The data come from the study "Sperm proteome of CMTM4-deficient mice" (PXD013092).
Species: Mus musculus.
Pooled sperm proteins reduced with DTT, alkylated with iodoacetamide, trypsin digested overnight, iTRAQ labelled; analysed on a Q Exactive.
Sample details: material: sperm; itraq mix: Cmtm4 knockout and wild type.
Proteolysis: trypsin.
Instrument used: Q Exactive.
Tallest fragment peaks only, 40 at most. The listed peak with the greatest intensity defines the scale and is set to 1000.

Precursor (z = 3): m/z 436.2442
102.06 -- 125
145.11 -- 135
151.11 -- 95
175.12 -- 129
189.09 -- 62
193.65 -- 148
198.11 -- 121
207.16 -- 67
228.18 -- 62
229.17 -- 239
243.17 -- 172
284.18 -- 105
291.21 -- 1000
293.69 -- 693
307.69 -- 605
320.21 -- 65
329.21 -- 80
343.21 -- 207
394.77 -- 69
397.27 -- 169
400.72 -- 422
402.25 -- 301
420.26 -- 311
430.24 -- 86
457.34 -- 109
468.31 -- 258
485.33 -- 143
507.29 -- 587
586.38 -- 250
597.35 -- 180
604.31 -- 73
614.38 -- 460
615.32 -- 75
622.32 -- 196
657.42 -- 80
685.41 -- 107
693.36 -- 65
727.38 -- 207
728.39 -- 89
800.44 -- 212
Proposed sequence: [iTRAQ4plex]-RLAEADSEK[iTRAQ4plex]
Est. probability: 99%
Precursor error: -1.9 ppm | Cleavages seen: 7 of 8 | Precursor neutral mass: 1305.711 Da
Identified fragments: y1 (291.21) | y2 (420.26) | y3 (507.29) | y4 (622.32) | y5 (693.36) | b1²⁺ (151.11) | b3 (485.33) | b3²⁺ (243.17) | b4 (614.38) | b4²⁺ (307.69) | b5 (685.41) | b5²⁺ (343.21) | b6 (800.44) | b6²⁺ (400.72) | y2-H2O (402.25) | y4-H2O (604.31) | b2-NH3 (397.27) | b3-NH3 (468.31) | b4-NH3 (597.35) | a3 (457.34) | a4 (586.38) | a5 (657.42) | precursor-H2O³⁺ (430.24) | immonium E (102.06) | whole tag (145.11)